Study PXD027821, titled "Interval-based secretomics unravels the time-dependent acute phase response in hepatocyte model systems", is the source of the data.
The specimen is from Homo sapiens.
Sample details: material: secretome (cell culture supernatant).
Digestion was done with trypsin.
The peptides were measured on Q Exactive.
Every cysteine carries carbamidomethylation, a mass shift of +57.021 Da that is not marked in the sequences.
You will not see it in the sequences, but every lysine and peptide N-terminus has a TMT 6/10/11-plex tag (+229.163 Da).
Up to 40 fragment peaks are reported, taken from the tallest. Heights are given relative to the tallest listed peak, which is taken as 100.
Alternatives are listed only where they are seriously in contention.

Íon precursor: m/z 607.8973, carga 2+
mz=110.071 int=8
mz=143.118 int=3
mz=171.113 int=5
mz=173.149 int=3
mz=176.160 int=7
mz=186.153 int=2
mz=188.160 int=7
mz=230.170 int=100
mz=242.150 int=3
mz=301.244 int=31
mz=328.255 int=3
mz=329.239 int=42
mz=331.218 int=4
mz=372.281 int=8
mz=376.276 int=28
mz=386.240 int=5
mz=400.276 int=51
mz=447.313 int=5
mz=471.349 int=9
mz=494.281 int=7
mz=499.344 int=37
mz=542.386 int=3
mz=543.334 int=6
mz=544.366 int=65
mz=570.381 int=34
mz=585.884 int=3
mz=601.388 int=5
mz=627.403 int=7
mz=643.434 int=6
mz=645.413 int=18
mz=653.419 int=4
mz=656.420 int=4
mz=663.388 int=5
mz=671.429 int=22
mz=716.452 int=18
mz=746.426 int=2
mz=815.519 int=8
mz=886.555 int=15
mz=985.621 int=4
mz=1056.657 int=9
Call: VAVATPAK
How sure: 0.99
Modified residues: only the fixed ones; Precursor error: +0.0 ppm; Explained intensity: 86%; Protein: Nucleolin (NCL, P19338); Position in protein: 72-79; Measured neutral mass: 1213.780 Da
Fragment annotation:
m/z 230.170: intact tag
m/z 544.366: y3
m/z 400.276: b2
m/z 329.239: b1
m/z 499.344: b3
m/z 570.381: b4
m/z 301.244: a1
m/z 376.276: y1
m/z 671.429: b5
m/z 716.452: y5
m/z 645.413: y4
m/z 886.555: y7
m/z 471.349: a3
m/z 815.519: y6
m/z 372.281: a2
m/z 627.403: y4-H2O
m/z 643.434: a5
m/z 447.313: y2
m/z 171.113: internal AV
m/z 653.419: b5-H2O
m/z 143.118: internal AV-CO
m/z 242.150: internal AVA
m/z 542.386: a4